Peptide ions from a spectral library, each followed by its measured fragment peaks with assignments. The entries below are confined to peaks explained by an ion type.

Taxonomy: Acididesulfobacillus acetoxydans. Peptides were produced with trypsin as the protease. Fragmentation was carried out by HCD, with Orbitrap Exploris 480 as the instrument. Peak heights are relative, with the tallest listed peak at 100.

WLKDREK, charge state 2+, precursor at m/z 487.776
129.103: 96 y1-H2O
129.115: 6 imm R
147.114: 10 y1
159.092: 50 imm W
242.188: 9 int(LK)
272.177: 41 a2
300.170: 7 b2
338.194: 9 y5++
394.736: 16 y6++
432.261: 10 y3
478.770: 11 precursor-H2O++
479.266: 41 precursor-NH3++
529.272: 5 y4-H2O
547.287: 28 y4
657.368: 9 y5-H2O
658.357: 10 y5-NH3
675.382: 100 y5
788.467: 45 y6
Probability: 99%

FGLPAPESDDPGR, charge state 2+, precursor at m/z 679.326
102.056: 10 imm E
120.082: 20 imm F
175.120: 27 y1
205.099: 24 b2
329.195: 86 y3
436.692: 100 y8++
472.209: 14 y9++
520.738: 32 y10++
544.195: 15 int(PESDD)
646.285: 23 y6
872.379: 81 y8
943.419: 13 y9
1040.464: 61 y10
Probability: 99%

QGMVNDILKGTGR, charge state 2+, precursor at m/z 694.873
101.072: 5 a1
104.054: 7 imm M
158.094: 3 a2
168.078: 4 b2-H2O
175.121: 8 y1
186.089: 9 b2
201.126: 4 int(DI-CO)
229.121: 5 int(DI)
232.142: 5 y2
300.104: 7 b3-NH3
317.130: 20 b3
329.148: 3 int(VND)
333.191: 3 y3
390.210: 27 y4
398.188: 3 b4-H2O
399.176: 5 b4-NH3
416.200: 3 b4
487.278: 3 y9++
518.308: 19 y5
528.305: 4 y10-NH3++
536.818: 8 y10++
602.338: 8 y11++
627.262: 5 b6-H2O
628.245: 15 b6-NH3
630.849: 6 y12++
631.396: 20 y6
685.867: 66 precursor-H2O++
686.363: 100 precursor-NH3++
744.480: 19 y7
859.509: 14 y8
973.552: 36 y9
1055.593: 4 y10-NH3
1072.618: 22 y10
1260.686: 5 y12
Probability: 99%

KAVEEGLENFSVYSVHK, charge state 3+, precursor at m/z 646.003
102.056: 21 imm E
110.072: 27 imm H
120.081: 100 imm F
129.103: 58 y1-H2O
130.087: 16 y1-NH3
136.076: 26 imm Y
147.114: 20 y1
171.115: 10 int(AV)
284.173: 22 y2
299.211: 8 b3
300.157: 15 int(AVE)
470.275: 16 y4
614.317: 16 b6
633.340: 61 y5
714.399: 31 y6-H2O
727.405: 28 b7
732.407: 40 y6
819.442: 51 y7
856.449: 34 b8
970.486: 36 b9
1080.542: 13 y9
Probability: 99%

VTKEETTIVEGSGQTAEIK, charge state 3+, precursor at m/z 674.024
102.055: 18 imm E
129.103: 27 y1-H2O
130.086: 8 y1-NH3
147.113: 21 y1
173.091: 8 int(TA)
201.124: 28 b2
229.118: 17 int(VE)
260.197: 16 y2
386.199: 12 b7-H2O++
389.242: 17 y3
442.738: 15 b8-H2O++
460.275: 19 y4
561.323: 25 y5
587.301: 10 b5
629.318: 8 b12-NH3++
637.818: 8 b12++
657.332: 17 b13-H2O++
670.331: 21 b6-H2O
688.345: 13 b6
746.408: 50 y7
771.385: 34 b7-H2O
789.406: 58 b7
833.443: 39 y8
872.443: 10 y9-H2O
884.465: 29 b8-H2O
890.465: 100 y9
902.483: 58 b8
1002.483: 15 y10-NH3
1019.509: 80 y10
1118.559: 21 y11
Probability: 99%

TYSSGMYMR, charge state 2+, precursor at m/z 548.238
104.053: 35 imm M
136.076: 19 imm Y
175.120: 19 y1
237.125: 85 a2
265.120: 12 b2
657.287: 13 y5
744.318: 25 y6
831.354: 100 y7
Probability: 99%